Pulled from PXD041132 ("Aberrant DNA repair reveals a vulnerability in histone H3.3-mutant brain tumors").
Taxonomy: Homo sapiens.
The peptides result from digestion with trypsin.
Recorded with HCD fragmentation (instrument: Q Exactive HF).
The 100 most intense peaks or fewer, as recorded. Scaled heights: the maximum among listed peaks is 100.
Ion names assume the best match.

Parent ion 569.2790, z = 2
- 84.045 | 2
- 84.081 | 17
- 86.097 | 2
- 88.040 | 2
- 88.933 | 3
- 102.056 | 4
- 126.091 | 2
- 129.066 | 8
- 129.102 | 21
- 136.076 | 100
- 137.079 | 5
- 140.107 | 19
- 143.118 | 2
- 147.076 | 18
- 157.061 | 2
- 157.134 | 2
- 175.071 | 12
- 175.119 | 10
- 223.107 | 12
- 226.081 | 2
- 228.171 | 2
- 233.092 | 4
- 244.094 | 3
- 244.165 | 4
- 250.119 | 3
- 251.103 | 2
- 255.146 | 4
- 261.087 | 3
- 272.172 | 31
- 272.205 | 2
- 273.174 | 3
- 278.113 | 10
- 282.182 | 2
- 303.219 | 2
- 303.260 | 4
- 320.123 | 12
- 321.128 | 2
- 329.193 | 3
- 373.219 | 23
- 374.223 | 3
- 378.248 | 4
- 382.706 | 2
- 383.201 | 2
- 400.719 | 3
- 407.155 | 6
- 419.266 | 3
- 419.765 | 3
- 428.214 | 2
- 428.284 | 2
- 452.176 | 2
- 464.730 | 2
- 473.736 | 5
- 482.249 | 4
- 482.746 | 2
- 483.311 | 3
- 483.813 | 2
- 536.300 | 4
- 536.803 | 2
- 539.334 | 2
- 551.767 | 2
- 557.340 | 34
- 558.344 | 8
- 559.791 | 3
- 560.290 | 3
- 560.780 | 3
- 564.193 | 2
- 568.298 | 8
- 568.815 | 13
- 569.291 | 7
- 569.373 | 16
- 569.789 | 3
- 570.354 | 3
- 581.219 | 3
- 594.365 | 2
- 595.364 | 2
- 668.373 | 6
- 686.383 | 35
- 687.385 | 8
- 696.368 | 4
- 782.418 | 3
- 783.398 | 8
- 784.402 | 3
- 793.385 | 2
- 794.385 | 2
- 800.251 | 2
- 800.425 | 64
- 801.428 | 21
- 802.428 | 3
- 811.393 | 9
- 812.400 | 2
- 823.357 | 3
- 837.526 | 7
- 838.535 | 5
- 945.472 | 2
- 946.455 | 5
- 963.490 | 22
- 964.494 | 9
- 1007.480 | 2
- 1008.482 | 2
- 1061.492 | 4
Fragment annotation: [(84.045, "E-18 immonium"), (102.056, "E immonium"), (136.076, "Y immonium"), (137.079, "Y immonium iso1"), (147.076, "a2"), (157.061, "b2-18"), (175.071, "b2"), (175.119, "y1"), (223.107, "internal SY-28"), (226.081, "internal NE-18"), (233.092, "internal SY-18"), (244.094, "internal NE"), (250.119, "internal YN-28"), (251.103, "internal SY"), (255.146, "y2-17"), (272.172, "y2"), (273.174, "y2 iso1"), (278.113, "internal YN"), (320.123, "b3-18"), (321.128, "b3-18 iso1"), (373.219, "y3"), (374.223, "y3 iso1"), (400.719, "y6(2+)"), (407.155, "internal YNE"), (428.214, "internal NEK[Propionyl]"), (452.176, "b4"), (473.736, "y7-17(2+)"), (482.249, "y7(2+)"), (482.746, "y7(2+) iso1"), (539.334, "y4-18"), (557.340, "y4"), (558.344, "y4 iso1"), (564.193, "b5-17"), (581.219, "b5"), (668.373, "y5-18"), (686.383, "y5"), (687.385, "y5 iso1"), (782.418, "y6-18"), (783.398, "y6-17"), (784.402, "y6-17 iso1"), (800.425, "y6"), (801.428, "y6 iso1"), (802.428, "y6 iso2"), (945.472, "y7-18"), (946.455, "y7-17"), (963.490, "y7"), (964.494, "y7 iso1")]
Suggested sequence: SSYNEK[Propionyl]TPR (90%)
Calculated monoisotopic mass: 1136.5462 Da | Matched intensity: 69% | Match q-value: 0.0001 | Taxon: Homo sapiens | Neutral mass: 1136.543 Da